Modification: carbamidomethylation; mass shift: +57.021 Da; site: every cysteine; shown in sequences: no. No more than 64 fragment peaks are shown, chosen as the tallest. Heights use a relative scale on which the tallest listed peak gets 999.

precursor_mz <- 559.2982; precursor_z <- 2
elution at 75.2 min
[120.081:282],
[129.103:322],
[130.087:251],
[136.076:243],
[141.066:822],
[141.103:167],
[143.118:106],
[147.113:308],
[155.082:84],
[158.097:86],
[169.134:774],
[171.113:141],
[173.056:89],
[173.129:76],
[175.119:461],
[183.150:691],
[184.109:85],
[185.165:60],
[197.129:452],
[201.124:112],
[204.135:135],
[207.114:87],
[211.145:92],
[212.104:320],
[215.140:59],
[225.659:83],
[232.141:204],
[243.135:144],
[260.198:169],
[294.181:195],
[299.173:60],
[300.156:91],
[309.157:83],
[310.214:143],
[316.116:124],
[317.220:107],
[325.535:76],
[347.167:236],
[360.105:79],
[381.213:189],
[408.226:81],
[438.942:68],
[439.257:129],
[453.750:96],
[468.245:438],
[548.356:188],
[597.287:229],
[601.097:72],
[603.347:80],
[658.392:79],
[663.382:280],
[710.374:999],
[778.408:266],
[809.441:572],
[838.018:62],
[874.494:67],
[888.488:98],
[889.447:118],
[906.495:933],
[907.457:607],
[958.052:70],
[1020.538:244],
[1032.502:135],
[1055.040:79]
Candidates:
- [Carbamyl]-PAPVLESSFK | confident
Matched intensity: 56%
Backbone bonds with an ion: 9 of 9
Taxon: Homo sapiens
Peak annotations:
[120.081:282] imm F,
[129.103:322] y1-H2O,
[130.087:251] y1-NH3,
[136.076:243] ?,
[141.066:822] b1,
[141.103:167] ?,
[143.118:106] ?,
[147.113:308] y1,
[155.082:84] ?,
[158.097:86] ?,
[169.134:774] internal PV-CO,
[171.113:141] ?,
[173.056:89] ?,
[173.129:76] ?,
[175.119:461] ?,
[183.150:691] ?,
[184.109:85] a2,
[185.165:60] ?,
[197.129:452] internal PV,
[201.124:112] ?,
[204.135:135] ?,
[207.114:87] ?,
[211.145:92] ?,
[212.104:320] b2,
[215.140:59] internal LE-CO,
[225.659:83] ?,
[232.141:204] ?,
[243.135:144] internal LE,
[260.198:169] ?,
[294.181:195] y2,
[299.173:60] ?,
[300.156:91] ?,
[309.157:83] b3,
[310.214:143] internal PVL,
[316.116:124] ?,
[317.220:107] ?,
[325.535:76] ?,
[347.167:236] ?,
[360.105:79] ?,
[381.213:189] y3,
[408.226:81] b4,
[438.942:68] ?,
[439.257:129] internal PVLE,
[453.750:96] y8^2,
[468.245:438] y4,
[548.356:188] ?,
[597.287:229] y5,
[601.097:72] ?,
[603.347:80] ?,
[658.392:79] ?,
[663.382:280] ?,
[710.374:999] y6,
[778.408:266] ?,
[809.441:572] y7,
[838.018:62] ?,
[874.494:67] ?,
[888.488:98] y8-H2O,
[889.447:118] ?,
[906.495:933] y8,
[907.457:607] ?,
[958.052:70] ?,
[1020.538:244] ?,
[1032.502:135] ?,
[1055.040:79] ?

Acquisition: Organism(s): Homo sapiens. Recorded for this sample: clinical group: histologically normal; time: fetal; material: brain; extract: basic reversed-phase peptide fractionation; method: basic reversed-phase fractionation, LTQ Orbitrap Elite; fraction: 07. Digested with trypsin. Ions fragmented via HCD.